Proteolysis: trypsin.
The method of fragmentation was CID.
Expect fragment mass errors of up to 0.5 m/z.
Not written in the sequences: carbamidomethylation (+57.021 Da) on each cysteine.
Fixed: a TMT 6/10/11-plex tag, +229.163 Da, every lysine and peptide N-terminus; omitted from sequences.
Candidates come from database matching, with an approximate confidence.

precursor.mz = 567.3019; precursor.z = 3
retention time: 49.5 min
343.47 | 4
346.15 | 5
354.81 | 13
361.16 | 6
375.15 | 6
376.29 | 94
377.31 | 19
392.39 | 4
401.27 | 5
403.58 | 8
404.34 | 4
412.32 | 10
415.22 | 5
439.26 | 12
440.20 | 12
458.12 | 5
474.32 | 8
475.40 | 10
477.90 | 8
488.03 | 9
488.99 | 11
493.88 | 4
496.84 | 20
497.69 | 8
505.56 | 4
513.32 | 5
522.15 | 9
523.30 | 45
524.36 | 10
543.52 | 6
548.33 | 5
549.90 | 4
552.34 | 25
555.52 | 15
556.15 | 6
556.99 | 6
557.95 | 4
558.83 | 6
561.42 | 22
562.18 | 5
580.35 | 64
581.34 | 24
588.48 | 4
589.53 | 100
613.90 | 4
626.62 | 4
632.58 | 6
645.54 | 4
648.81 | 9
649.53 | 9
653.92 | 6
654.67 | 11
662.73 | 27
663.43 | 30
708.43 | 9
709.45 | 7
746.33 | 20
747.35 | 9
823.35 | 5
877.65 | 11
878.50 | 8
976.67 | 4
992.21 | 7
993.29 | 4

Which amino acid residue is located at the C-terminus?
The residue is lysine (K).

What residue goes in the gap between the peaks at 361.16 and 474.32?
Between the peaks lies a gap of 113.16, matching leucine or isoleucine (L/I), for which the residue mass is 113.08.

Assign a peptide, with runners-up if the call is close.
  MLSANMDQGFK, probability 99%

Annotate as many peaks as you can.
y_4(2+) = 354.81, b_1 = 361.16, y_1 = 376.29, y_1+i = 377.31, y_5(2+) = 412.32, b_6(2+) = 439.26, b_2 = 474.32, y_6(2+) = 477.90, b_7-H2O(2+) = 488.03, b_7(2+) = 496.84, y_2 = 523.30, y_2+i = 524.36, y_3 = 580.35, y_3+i = 581.34, b_9(2+) = 589.53, y_9(2+) = 613.90, b_10(2+) = 662.73, y_4 = 708.43, b_5 = 746.33, b_5+i = 747.35, y_5 = 823.35